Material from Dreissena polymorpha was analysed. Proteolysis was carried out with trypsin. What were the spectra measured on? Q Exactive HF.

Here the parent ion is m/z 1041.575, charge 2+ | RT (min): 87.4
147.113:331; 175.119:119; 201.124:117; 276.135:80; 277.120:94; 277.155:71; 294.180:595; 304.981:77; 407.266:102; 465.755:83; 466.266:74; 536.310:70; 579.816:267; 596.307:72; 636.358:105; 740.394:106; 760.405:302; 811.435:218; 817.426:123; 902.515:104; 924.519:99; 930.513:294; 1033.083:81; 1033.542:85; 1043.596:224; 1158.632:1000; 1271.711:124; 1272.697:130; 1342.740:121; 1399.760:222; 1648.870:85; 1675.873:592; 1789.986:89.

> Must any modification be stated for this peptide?
No.

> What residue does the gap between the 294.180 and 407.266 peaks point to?
The peaks are 113.086 apart, matching leucine or isoleucine (L/I) with residue mass 113.084.

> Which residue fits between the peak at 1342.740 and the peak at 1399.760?
Gap of 57.020 observed, consistent with residue mass 57.021 for glycine (G).

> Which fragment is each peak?
147.113 y1 | 294.180 y2 | 407.266 y3 | 536.310 y4 | 740.394 y6 | 811.435 y7 | 924.519 y8 | 760.405 b7 | 817.426 b8 | 930.513 b9 | 465.755 b9(2+) | 1043.596 b10 | 1158.632 b11 | 579.816 b11(2+) | 1271.711 b12 | 636.358 b12(2+) | 1342.740 b13 | 1399.760 b14 | 1675.873 b16 | 277.155 y2-17 | 902.515 a9 | 276.135 internal-AGF | 277.120 internal-FE

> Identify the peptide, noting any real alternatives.
  RQGASFIGILDIAGFEIFK | 0.99

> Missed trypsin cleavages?
The count is 1, after R1.